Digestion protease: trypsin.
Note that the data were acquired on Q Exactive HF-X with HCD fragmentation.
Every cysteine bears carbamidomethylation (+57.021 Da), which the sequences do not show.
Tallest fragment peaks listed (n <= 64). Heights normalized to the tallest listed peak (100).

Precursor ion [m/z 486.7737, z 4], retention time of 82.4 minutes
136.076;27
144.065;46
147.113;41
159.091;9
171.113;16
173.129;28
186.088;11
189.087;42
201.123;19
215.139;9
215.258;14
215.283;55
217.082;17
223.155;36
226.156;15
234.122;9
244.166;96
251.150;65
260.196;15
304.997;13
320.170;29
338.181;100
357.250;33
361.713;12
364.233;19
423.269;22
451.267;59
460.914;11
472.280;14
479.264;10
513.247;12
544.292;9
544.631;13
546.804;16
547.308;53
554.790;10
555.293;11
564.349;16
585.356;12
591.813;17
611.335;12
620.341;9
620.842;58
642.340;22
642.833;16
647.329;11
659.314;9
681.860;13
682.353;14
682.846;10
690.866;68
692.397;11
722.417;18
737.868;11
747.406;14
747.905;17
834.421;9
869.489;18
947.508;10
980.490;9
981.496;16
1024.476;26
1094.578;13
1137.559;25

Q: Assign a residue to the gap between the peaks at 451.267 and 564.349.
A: The gap comes to 113.082. The residue that fits is leucine or isoleucine (L/I), residue mass 113.084.

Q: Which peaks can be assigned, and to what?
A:
147.113: y1
244.166: y2
357.250: y3
472.280: y4
585.356: y5
722.417: y6
361.713: y6²⁺
869.489: y7
591.813: y10²⁺
642.340: y11²⁺
690.866: y12²⁺
460.914: y12³⁺
747.406: y13²⁺
544.292: y14³⁺
201.123: b2
451.267: b4
564.349: b5
226.156: y2-H2O
554.790: y9-NH3²⁺
681.860: y12-H2O²⁺
682.353: y12-NH3²⁺
173.129: a2
423.269: a4
320.170: SLH-H2O internal
338.181: SLH internal
364.233: LHL internal
479.264: HIDI internal
513.247: FHID internal
659.314: PTGQQF internal
544.631: y14³⁺ isotope
555.293: y9-NH3²⁺ isotope
747.905: y13²⁺ isotope

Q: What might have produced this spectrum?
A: LSLHLPTGQQFHIDIPK 99%